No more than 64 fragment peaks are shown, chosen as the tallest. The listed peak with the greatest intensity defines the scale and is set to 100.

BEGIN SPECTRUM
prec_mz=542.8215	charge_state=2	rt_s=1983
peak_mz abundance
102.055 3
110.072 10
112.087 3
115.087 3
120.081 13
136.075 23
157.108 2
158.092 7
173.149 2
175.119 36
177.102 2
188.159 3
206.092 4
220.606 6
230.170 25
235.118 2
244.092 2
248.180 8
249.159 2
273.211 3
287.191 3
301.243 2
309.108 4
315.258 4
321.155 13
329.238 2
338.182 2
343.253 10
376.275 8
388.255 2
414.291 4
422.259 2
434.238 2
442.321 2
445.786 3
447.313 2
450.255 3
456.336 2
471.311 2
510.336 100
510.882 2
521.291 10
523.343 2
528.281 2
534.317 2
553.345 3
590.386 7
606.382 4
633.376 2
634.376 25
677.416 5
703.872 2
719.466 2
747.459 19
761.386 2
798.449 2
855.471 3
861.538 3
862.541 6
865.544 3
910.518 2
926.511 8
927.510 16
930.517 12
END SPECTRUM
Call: (+229.16)-GYALLYR (secure)
Modifications: a TMT 6/10/11-plex tag on the N-terminus; Calculated mass: 1083.6280 Da; Precursor mass error: +0.4 ppm; Matched intensity: 39%; Neutral mass: 1083.628 Da; Residues the ladder does not order: none
What each peak is:
m/z 112.087: immonium R-NH3
m/z 136.075: immonium Y
m/z 157.108: y1-H2O
m/z 158.092: y1-NH3
m/z 175.119: y1
m/z 230.170: intact tag
m/z 287.191: b1
m/z 321.155: y2-NH3
m/z 338.182: y2
m/z 422.259: a2
m/z 434.238: y3-NH3
m/z 450.255: b2
m/z 521.291: b3
m/z 606.382: a4
m/z 634.376: b4
m/z 719.466: a5
m/z 747.459: b5
m/z 798.449: y6
m/z 910.518: b6

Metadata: Taxonomy: Oceanidesulfovibrio marinus. Recorded for this sample: run type: fraction series; strain: CS1; material: cells. Proteins were digested with trypsin. Peptides were fragmented with HCD and the spectra were recorded on Q Exactive Plus.